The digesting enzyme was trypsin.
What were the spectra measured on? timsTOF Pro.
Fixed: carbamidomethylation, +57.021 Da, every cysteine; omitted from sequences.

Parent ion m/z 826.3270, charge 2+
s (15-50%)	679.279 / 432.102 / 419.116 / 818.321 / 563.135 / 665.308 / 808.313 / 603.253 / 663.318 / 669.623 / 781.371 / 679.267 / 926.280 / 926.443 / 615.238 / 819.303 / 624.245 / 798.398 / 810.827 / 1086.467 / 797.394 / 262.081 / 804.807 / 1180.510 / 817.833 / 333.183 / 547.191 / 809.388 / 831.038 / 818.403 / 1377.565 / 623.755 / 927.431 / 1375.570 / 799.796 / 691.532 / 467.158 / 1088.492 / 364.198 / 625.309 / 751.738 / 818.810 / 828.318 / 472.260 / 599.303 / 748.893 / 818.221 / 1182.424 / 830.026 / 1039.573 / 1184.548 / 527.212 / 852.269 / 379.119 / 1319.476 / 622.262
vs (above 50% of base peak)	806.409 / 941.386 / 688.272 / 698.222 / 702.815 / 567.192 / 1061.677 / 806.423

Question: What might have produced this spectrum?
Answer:
1. FEECCEAQQHWK 0.99

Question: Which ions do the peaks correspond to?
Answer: 615.238 -> y9-NH3²⁺, 623.755 -> y9²⁺, 679.279 -> y10-H2O²⁺, 688.272 -> y10²⁺, 797.394 -> y6, 798.398 -> y6 isotope, 817.833 -> precursor-NH3²⁺, 926.280 -> b7, 926.443 -> y7, 1086.467 -> y8, 1182.424 -> b9, 1319.476 -> b10, 1375.570 -> y10

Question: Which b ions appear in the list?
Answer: b7, b9 and b10.

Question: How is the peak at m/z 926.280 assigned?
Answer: The peak at m/z 926.280 comes from b7, that is, the first 7 residues (FEECCEA), charge 1+.

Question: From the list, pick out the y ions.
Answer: y6, y7, y8, y9 and y10.

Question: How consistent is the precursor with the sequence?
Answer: The theoretical value, m/z 826.3350, yields a relative error of -9.7 ppm.